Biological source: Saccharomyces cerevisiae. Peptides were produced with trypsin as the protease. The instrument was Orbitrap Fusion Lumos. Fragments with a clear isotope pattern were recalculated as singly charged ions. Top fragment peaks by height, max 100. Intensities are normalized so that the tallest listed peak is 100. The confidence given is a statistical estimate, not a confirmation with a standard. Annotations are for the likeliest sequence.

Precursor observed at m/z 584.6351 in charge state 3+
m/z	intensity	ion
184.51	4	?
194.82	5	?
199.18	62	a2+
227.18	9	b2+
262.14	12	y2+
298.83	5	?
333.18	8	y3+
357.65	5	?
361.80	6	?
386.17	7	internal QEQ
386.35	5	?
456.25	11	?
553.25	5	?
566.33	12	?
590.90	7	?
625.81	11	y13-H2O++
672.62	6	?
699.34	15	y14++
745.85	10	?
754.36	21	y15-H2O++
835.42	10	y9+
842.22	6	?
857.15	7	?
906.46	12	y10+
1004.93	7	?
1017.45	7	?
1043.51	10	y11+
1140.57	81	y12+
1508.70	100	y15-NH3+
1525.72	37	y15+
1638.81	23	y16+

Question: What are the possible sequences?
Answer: {"IIQEQPHATSTAAAADK": "99%"}

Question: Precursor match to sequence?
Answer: The deviation from the calculated m/z of 584.6356 is -0.9 ppm.

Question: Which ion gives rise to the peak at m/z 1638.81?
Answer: m/z 1638.81 corresponds to y16+, i.e. the last 16 residues (IQEQPHATSTAAAADK), charge 1+.